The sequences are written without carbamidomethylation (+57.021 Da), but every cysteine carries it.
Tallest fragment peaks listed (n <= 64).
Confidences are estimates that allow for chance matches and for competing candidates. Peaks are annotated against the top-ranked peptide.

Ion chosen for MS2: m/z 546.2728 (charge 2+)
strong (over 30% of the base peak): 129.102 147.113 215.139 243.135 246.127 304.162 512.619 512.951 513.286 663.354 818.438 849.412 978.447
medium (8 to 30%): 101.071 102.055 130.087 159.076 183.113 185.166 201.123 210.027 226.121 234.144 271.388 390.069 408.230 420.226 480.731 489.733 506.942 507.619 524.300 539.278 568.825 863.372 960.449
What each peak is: 102.055 is immonium E, 129.102 is y1-H2O+, 130.087 is y1-NH3+, 147.113 is y1+, 215.139 is a2+, 234.144 is y2+, 243.135 is b2+, 420.226 is y3+, 480.731 is y8-H2O++, 489.733 is y8++, 539.278 is b5-H2O+, 663.354 is y5+, 849.412 is y7+, 960.449 is y8-H2O+, 978.447 is y8+
Best hit: IEADKDWSK (99%)
Molecular formula: C48H74N12O17 | Precursor mass error: +1.4 ppm | Intensity explained: 46% | Bonds covered: 6 of 8 | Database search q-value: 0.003

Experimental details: Enzyme used for proteolysis: trypsin. The peptide ions were fragmented by HCD; the mass spectrometer was Q Exactive.